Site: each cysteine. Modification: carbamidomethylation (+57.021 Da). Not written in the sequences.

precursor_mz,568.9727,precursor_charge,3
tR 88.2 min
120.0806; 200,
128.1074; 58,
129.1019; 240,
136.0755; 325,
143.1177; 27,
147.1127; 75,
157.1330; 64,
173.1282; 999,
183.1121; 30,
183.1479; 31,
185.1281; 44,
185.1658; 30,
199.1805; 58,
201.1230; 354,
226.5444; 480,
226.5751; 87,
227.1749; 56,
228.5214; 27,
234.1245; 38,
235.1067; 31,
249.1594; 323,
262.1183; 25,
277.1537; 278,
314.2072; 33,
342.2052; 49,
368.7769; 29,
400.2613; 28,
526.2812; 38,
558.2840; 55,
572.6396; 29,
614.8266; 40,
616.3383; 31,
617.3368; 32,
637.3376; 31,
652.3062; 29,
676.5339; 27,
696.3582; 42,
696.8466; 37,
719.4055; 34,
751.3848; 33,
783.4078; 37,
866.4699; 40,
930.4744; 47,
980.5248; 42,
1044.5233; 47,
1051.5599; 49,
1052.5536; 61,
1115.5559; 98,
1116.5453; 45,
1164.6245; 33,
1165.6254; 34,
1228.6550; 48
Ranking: {"TVLYIANFFKDVM(ox)K": "99%"}
Molecular formula: C81H125N17O21S
Intensity explained: 72%
Bonds covered: 8 of 13
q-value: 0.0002
Protein match: Dipeptidyl aminopeptidase/acylaminoacyl peptidase (Ferpe_1527, H9UDK2)
Species: Fervidobacterium pennivorans
Measured neutral mass: 1703.896 Da
Order not fixed by the main ion series: T1-V2, F9-M13
Explained peaks: [(173.1282, "a2"), (201.1230, "b2"), (136.0755, "imm Y"), (249.1594, "internal LY-CO"), (277.1537, "internal LY"), (129.1019, "y1-H2O"), (120.0806, "imm F"), (1115.5559, "y9"), (147.1127, "y1"), (157.1330, "internal IA-CO"), (1052.5536, "b9-NH3"), (558.2840, "y9^2"), (1051.5599, "b9-H2O"), (1228.6550, "y10"), (930.4744, "y7"), (1044.5233, "y8"), (185.1281, "internal IA"), (696.3582, "y11^2"), (980.5248, "y8-CH4SO"), (614.8266, "y10^2"), (526.2812, "y9-CH4SO^2"), (234.1245, "internal NF-CO"), (783.4078, "y6"), (719.4055, "y6-CH4SO"), (314.2072, "b3"), (183.1121, "b2-H2O"), (262.1183, "internal NF")]

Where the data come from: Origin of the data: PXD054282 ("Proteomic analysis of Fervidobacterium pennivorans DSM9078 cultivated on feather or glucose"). Sample: Fervidobacterium pennivorans DSM 9078. Experimental condition: strain: DSM 9078; genome: CP003260. The proteins were cleaved with trypsin. The instrument was Orbitrap Exploris 480.